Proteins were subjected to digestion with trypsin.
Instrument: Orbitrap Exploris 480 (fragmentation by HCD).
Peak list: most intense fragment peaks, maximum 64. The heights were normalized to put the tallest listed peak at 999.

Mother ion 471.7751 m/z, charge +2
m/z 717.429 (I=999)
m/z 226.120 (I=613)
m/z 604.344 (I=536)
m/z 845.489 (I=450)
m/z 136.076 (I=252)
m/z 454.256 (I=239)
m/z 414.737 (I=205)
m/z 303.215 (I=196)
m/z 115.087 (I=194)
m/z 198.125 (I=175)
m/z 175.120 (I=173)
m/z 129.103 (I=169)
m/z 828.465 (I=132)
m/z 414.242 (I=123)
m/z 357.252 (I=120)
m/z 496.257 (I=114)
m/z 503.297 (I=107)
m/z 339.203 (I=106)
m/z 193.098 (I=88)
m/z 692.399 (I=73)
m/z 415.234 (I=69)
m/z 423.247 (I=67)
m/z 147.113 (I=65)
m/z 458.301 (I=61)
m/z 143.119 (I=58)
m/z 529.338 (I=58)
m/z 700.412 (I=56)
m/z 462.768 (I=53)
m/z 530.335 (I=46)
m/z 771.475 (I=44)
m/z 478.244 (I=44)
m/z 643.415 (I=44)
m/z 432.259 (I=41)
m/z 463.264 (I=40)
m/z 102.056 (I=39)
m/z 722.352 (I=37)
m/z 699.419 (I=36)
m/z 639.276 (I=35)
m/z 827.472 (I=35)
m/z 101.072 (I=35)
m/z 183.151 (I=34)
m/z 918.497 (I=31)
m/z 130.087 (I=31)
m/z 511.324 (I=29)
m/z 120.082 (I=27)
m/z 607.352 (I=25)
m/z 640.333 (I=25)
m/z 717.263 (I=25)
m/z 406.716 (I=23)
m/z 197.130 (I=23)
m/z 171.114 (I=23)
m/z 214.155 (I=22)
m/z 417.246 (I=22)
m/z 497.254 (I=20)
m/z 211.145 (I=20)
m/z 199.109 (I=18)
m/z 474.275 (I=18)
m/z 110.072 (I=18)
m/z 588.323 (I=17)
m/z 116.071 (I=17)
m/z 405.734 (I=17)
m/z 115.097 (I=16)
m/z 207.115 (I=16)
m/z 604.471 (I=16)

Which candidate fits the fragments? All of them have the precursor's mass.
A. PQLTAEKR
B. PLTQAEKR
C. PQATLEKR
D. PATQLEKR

Option A.

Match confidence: confident, 99%
Matched peaks:
| m/z | ion |
|---|---|
| 717.429 | y6 |
| 226.120 | b2 |
| 604.344 | y5 |
| 845.489 | y7 |
| 414.737 | y7-NH3++ |
| 303.215 | y2 |
| 198.125 | a2 |
| 175.120 | y1 |
| 828.465 | y7-NH3 |
| 503.297 | y4 |
| 339.203 | b3 |
| 415.234 | y3-NH3 |
| 423.247 | y7++ |
| 462.768 | precursor-H2O++ |
| 432.259 | y3 |
| 463.264 | precursor-NH3++ |
| 102.056 | immonium E |
| 699.419 | y6-H2O |
| 827.472 | y7-H2O |
| 101.072 | immonium Q |
| 640.333 | b6 |